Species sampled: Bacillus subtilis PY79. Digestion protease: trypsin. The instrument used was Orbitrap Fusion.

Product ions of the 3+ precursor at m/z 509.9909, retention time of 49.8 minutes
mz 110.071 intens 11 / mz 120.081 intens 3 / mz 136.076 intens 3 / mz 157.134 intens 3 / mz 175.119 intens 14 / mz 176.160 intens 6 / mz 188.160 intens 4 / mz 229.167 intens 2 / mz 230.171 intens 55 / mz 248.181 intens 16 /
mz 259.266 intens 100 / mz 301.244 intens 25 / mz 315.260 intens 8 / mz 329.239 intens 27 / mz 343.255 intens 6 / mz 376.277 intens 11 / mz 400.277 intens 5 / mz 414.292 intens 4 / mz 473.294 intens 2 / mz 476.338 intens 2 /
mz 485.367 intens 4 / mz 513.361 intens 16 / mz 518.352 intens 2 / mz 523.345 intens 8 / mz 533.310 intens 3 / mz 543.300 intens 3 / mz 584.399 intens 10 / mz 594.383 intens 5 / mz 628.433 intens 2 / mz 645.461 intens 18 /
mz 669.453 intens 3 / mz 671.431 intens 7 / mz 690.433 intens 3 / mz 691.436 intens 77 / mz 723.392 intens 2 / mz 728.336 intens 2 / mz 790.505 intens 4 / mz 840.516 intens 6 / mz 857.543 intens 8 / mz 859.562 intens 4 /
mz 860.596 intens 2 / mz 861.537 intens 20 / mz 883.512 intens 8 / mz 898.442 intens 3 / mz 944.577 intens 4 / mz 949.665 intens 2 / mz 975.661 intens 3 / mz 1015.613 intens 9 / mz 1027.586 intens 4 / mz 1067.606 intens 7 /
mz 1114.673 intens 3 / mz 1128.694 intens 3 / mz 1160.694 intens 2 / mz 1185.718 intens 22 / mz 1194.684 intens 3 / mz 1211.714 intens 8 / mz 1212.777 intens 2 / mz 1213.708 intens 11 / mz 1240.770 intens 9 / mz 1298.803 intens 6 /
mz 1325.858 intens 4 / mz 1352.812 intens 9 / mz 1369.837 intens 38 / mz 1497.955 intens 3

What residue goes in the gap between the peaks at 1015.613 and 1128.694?
The interval measures 113.081 and matches leucine or isoleucine (L/I), residue mass 113.084.

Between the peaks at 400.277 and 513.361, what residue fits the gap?
Measured gap 113.084 versus residue mass 113.084: a match to leucine or isoleucine (L/I).

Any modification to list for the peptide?
Yes. To be listed: a TMT 6/10/11-plex tag on the N-terminus and a TMT 6/10/11-plex tag on K8.

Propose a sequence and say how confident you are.
[TMT6plex]-IGLASPDK[TMT6plex]IR
Match probability: 99%

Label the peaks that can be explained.
m/z 175.119: y1 +R
m/z 645.461: y3 +K[TMT6plex]I
m/z 857.543: y5 +PD
m/z 944.577: y6 +S
m/z 1015.613: y7 +A
m/z 1128.694: y8 +L
m/z 1185.718: y9 +G
m/z 343.255: b1 +[TMT6plex]-I
m/z 400.277: b2 +G
m/z 513.361: b3 +L
m/z 584.399: b4 +A
m/z 671.431: b5 +S
m/z 883.512: b7 +PD
m/z 1240.770: b8 +K[TMT6plex]
m/z 628.433: y3-NH3
m/z 840.516: y5-NH3
m/z 315.260: a1
m/z 485.367: a3
m/z 1212.777: a8
m/z 230.171: cleaved tag